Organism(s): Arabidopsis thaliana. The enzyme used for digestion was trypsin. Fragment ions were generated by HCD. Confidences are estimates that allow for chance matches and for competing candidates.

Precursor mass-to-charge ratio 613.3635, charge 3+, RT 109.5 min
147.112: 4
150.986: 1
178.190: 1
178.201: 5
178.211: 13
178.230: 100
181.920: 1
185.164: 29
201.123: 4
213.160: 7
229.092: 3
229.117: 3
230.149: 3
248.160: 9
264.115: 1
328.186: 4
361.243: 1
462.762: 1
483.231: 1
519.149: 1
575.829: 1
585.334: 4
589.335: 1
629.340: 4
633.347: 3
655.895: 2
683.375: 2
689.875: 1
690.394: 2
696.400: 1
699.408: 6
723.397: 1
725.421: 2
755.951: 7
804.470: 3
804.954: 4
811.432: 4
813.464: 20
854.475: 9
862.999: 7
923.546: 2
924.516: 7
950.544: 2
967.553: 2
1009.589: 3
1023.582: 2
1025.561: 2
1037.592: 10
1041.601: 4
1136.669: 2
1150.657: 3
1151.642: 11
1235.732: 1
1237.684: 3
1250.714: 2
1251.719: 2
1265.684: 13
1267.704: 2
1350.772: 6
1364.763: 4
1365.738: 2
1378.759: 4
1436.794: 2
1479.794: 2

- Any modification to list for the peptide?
  No modifications to list.

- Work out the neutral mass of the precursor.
  Take the m/z, subtract 1.00728, multiply what remains by 3, and you get 1837.069 Da.

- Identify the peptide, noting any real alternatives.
  LVDLSLRPELLNNLTK - secure

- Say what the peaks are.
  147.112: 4 y1
150.986: 1 ?
178.190: 1 ?
178.201: 5 ?
178.211: 13 ?
178.230: 100 ?
181.920: 1 ?
185.164: 29 a2
201.123: 4 ?
213.160: 7 b2
229.092: 3 ?
229.117: 3 ?
230.149: 3 y2-18
248.160: 9 y2
264.115: 1 ?
328.186: 4 b3
361.243: 1 y3
462.762: 1 ?
483.231: 1 ?
519.149: 1 ?
575.829: 1 ?
585.334: 4 ?
589.335: 1 y5
629.340: 4 ?
633.347: 3 ?
655.895: 2 y11(2+)
683.375: 2 ?
689.875: 1 ?
690.394: 2 ?
696.400: 1 ?
699.408: 6 y12(2+)
723.397: 1 ?
725.421: 2 ?
755.951: 7 y13(2+)
804.470: 3 ?
804.954: 4 y14-17(2+)
811.432: 4 ?
813.464: 20 y14(2+)
854.475: 9 y15-17(2+)
862.999: 7 y15(2+)
923.546: 2 ?
924.516: 7 ?
950.544: 2 ?
967.553: 2 ?
1009.589: 3 ?
1023.582: 2 b9
1025.561: 2 ?
1037.592: 10 ?
1041.601: 4 y9
1136.669: 2 b10
1150.657: 3 ?
1151.642: 11 ?
1235.732: 1 ?
1237.684: 3 ?
1250.714: 2 ?
1251.719: 2 ?
1265.684: 13 ?
1267.704: 2 ?
1350.772: 6 ?
1364.763: 4 ?
1365.738: 2 ?
1378.759: 4 ?
1436.794: 2 ?
1479.794: 2 ?

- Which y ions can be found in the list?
  y1, y2, y3, y5, y9, y11, y12, y13, y14 and y15.